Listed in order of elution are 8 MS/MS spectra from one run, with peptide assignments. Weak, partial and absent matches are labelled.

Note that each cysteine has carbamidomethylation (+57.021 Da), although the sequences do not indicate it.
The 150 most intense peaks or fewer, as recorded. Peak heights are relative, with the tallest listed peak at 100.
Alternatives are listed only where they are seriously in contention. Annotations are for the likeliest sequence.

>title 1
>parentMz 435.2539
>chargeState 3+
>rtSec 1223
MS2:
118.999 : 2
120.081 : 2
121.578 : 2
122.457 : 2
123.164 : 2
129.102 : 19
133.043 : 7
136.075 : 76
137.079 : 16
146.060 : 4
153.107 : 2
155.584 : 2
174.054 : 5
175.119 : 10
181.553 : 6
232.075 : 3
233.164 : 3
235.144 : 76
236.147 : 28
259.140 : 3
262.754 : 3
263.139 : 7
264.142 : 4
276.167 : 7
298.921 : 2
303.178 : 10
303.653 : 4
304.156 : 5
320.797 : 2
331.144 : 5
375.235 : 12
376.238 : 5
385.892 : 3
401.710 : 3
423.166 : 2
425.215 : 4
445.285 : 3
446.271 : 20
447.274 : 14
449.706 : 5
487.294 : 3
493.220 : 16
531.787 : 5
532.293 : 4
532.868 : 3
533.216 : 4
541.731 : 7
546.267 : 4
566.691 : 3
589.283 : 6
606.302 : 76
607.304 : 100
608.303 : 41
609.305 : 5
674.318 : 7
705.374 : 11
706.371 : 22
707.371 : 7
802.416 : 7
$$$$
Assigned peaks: y1 175.119 | y2 303.178 | y4 546.267 | y5 674.318 | y6 802.416 | y6^2 401.710 | y8^2 531.787 | imm F 120.081 | y8^2 iso1 532.293
Proposed peptides:
#1 LKFLKQQDQR (probable, 90%)
Molecular formula: C58H98N18O16 | Precursor mass error: -0.7 ppm
Looks chimeric with: YVCAVTR, charge 2, m/z 434.72; its peaks: b2 263.139 | y2 276.167 | y3 375.235 | b3 423.166 | y4 446.271 | y5 606.302 | y6 705.374

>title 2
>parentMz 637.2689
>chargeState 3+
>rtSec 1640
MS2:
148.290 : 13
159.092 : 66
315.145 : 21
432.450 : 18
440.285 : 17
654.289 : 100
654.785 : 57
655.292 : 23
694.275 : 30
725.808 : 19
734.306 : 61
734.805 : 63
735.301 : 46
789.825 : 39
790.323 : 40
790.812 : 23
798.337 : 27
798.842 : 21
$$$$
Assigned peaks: y5 694.275 | y10^2 654.289 | y11^2 734.306 | y12^2 798.337 | b3 315.145 | y12-NH3^2 789.825 | imm W 159.092 | y10^2 iso1 654.785 | y10^2 iso2 655.292 | y11^2 iso1 734.805 | y11^2 iso2 735.301 | y12-NH3^2 iso1 790.323 | y12^2 iso1 798.842
Proposed peptides:
#1 AGWQCPECKVCQACR (probable, 90%)
Molecular formula: C76H120N26O24S4 | Precursor mass error: -0.2 ppm

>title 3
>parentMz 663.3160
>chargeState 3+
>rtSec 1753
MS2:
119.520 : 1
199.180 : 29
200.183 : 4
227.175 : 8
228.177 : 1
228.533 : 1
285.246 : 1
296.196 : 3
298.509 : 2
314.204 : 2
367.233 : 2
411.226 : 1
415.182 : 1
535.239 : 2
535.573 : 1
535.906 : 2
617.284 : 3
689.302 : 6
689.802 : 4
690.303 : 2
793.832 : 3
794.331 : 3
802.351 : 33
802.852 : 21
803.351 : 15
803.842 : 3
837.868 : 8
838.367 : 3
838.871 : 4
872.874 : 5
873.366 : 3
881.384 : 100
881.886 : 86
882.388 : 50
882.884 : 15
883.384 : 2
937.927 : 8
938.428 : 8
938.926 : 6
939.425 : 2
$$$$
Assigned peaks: y5 617.284 | y11^2 689.302 | y13^2 802.351 | y14^2 837.868 | y15^2 881.384 | y16^2 937.927 | b2 227.175 | b3 314.204 | y13-NH3^2 793.832 | y15-NH3^2 872.874 | b3-H2O 296.196 | b4-H2O 367.233 | a2 199.180 | a2 iso1 200.183 | b2 iso1 228.177 | y11^2 iso1 689.802 | y11^2 iso2 690.303 | y13-NH3^2 iso1 794.331 | y13^2 iso1 802.852 | y13^2 iso2 803.351 | y14^2 iso1 838.367 | y14^2 iso2 838.871 | y15^2 iso1 881.886 | y15^2 iso2 882.388 | y15^2 iso3 882.884 | y16^2 iso1 938.428 | y16^2 iso2 938.926 | y16^2 iso3 939.425
Proposed peptides:
#1 IISAPEMRQESEQGPCR (probable, 90%)
Molecular formula: C80H134N26O29S2 | Precursor mass error: +0.5 ppm

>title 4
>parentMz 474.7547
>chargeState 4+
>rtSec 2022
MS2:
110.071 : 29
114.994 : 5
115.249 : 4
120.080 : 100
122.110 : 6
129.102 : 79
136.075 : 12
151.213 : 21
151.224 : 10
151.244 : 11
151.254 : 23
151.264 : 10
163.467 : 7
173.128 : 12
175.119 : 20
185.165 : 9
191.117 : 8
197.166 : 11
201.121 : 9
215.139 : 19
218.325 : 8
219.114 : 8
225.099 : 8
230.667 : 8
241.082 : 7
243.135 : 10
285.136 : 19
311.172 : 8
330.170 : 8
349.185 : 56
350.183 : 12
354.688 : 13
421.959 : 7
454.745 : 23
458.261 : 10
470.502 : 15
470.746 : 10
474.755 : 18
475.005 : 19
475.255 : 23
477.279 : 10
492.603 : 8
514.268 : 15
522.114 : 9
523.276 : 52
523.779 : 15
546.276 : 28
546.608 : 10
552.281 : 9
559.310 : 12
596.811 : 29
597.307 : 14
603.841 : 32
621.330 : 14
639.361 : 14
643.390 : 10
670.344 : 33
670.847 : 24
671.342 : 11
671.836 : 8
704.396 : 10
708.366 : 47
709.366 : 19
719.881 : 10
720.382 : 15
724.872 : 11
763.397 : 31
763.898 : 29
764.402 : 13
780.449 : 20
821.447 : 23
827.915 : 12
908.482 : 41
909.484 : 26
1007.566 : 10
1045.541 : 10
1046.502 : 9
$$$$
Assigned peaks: y1 175.119 | y3 349.185 | y4 477.279 | y6 621.330 | y6^2 311.172 | y7 708.366 | y7^2 354.688 | y8 821.447 | y9 908.482 | y9^2 454.745 | y10 1045.541 | y10^2 523.276 | y11^2 596.811 | y12^2 670.344 | y13^2 719.881 | y14^2 763.397 | y15^2 827.915 | y15^3 552.281 | b4 458.261 | b6 704.396 | y10-H2O^2 514.268 | p-NH3^4 470.502 | p^4 474.755 | internal-LE-CO 215.139 | internal-HS 225.099 | internal-LE 243.135 | internal-FH 285.136 | imm H 110.071 | imm F 120.080 | p^4 iso1 475.005 | p^4 iso2 475.255 | y10^2 iso1 523.779 | y12^2 iso1 670.847 | y12^2 iso2 671.342 | y7 iso1 709.366 | y13^2 iso1 720.382 | y14^2 iso1 763.898 | y14^2 iso2 764.402 | y9 iso1 909.484
Proposed peptides:
#1 KLESVFFHSLSGSKSSR (confident, 99%)
Molecular formula: C84H134N24O26 | Precursor mass error: -0.2 ppm

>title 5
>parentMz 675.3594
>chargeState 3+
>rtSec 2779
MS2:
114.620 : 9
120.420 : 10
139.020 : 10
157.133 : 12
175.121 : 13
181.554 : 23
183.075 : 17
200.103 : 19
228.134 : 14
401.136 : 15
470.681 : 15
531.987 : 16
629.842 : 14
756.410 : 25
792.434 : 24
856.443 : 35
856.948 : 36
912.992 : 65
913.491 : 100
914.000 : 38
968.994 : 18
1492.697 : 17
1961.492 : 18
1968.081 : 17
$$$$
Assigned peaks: y1 175.121 | y13^2 756.410 | y15^2 856.443 | y16^2 912.992 | b2 200.103 | b2-NH3 183.075 | y15^2 iso1 856.948 | y16^2 iso1 913.491 | y16^2 iso2 914.000
Proposed peptides:
#1 AQLEAWRLQGEAPQSALR (possible, 60%)

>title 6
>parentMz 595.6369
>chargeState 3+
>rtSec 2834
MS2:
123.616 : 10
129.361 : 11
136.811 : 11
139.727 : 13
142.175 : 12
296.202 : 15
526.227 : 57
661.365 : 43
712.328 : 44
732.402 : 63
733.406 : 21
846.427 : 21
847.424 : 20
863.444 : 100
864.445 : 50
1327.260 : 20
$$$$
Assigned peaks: y6 661.365 | y7 732.402 | y8 863.444 | b7 712.328 | y8-NH3 846.427 | internal-PQDAN 526.227 | y7 iso1 733.406 | y8-NH3 iso1 847.424 | y8 iso1 864.445
Proposed peptides:
#1 VSPQDANPLMANGTLTR (probable, 90%)
Molecular formula: C74H125N23O26S | Precursor mass error: +0.1 ppm

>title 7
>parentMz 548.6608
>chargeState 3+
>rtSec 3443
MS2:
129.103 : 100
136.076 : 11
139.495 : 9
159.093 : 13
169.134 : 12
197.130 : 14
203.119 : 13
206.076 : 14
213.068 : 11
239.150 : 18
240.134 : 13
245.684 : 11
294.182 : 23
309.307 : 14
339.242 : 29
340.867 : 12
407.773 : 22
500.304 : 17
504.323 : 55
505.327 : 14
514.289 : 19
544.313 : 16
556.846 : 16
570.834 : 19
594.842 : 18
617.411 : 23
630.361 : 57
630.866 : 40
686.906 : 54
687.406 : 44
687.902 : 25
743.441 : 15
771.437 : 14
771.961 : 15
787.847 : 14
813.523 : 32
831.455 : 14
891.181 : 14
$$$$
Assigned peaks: y2 294.182 | y4 504.323 | y5 617.411 | y7 813.523 | y8^2 500.304 | b6 831.455 | b8^2 514.289 | b9^2 570.834 | b2-H2O 239.150 | b2-NH3 240.134 | internal-PLK 339.242 | imm Y 136.076 | imm W 159.093 | y4 iso1 505.327
Proposed peptides:
#1 KQPKYWPVIPLKF (probable, 90%)
Molecular formula: C84H126N18O16 | Precursor mass error: +0.4 ppm

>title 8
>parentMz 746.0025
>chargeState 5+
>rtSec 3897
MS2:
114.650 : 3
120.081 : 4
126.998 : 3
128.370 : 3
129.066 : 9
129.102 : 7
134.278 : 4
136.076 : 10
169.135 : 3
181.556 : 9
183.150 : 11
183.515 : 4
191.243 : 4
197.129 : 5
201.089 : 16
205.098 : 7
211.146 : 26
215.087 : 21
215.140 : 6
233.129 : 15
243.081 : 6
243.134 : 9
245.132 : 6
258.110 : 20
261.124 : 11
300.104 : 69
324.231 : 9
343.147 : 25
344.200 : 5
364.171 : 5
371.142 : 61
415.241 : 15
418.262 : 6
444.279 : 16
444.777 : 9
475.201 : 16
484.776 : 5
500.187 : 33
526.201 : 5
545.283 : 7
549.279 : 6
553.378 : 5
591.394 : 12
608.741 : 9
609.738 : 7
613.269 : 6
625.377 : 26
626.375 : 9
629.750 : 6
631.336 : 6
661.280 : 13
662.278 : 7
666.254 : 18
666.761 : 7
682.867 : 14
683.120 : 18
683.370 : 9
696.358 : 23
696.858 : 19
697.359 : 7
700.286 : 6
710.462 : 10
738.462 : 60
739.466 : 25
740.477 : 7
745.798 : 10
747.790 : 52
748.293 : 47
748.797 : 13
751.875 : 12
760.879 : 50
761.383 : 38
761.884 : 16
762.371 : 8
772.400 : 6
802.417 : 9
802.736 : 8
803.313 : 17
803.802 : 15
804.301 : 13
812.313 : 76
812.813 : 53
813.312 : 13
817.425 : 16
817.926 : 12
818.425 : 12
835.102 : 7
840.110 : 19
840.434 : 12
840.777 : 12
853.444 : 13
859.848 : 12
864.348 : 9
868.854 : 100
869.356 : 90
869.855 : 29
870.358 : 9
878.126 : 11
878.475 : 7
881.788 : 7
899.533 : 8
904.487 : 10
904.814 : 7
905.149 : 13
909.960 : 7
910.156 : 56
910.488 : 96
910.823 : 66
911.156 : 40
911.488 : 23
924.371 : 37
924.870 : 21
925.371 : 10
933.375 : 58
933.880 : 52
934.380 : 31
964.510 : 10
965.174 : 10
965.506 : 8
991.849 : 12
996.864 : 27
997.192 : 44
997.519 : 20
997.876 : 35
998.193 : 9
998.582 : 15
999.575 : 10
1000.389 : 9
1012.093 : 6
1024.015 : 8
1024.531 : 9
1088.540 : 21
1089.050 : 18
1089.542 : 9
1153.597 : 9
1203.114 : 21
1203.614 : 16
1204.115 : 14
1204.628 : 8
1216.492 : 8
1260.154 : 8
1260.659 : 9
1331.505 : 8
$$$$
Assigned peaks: y7^2 444.279 | y11^2 696.358 | y12^2 760.879 | y13^2 817.425 | y13^3 545.283 | y15^2 909.960 | y17^2 1024.015 | y18^2 1088.540 | y20^2 1203.114 | y20^3 802.417 | y21^3 840.110 | y23^3 910.156 | y24^3 964.510 | y25^3 996.864 | b2 245.132 | b3 344.200 | b4 415.241 | b6 625.377 | b7 738.462 | b9 998.582 | y12-H2O^2 751.875 | a7 710.462 | internal-PLI 324.231 | internal-PLITK 553.378 | internal-PVAPLI 591.394 | imm F 120.081 | imm Y 136.076 | y7^2 iso1 444.777 | b6 iso1 626.375 | y11^2 iso1 696.858 | y11^2 iso2 697.359 | b7 iso1 739.466 | y12^2 iso1 761.383 | y12^2 iso2 761.884 | y13^2 iso1 817.926 | y13^2 iso2 818.425 | y23^3 iso1 910.488 | y23^3 iso2 910.823 | y23^3 iso3 911.156 | y25^3 iso1 997.192 | y25^3 iso2 997.519 | y18^2 iso1 1089.050 | y18^2 iso2 1089.542 | y20^2 iso1 1203.614 | y20^2 iso2 1204.115
Proposed peptides:
#1 FPVAPLIPYPLITKEDINAIEMEEDKRDLISR (confident, 99%)
Molecular formula: C169H273N41O51S | Precursor mass error: +0.3 ppm

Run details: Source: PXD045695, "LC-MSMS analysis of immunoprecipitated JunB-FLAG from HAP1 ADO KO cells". Sample origin: Homo sapiens. Recorded for this sample: strain: HAP1; material: cells; genotype: ADO knockout, transfected with JUNB-FLAG plasmid; health: chronic myelogenous leukemia derived cell line; treatment: non-targeting control siRNA; dose: 25 nM siRNA; medium: IMDM; extract: JUNB-FLAG immunoprecipitation (Flag-Trap), Arg-C digest. Setup: Orbitrap Eclipse, HCD.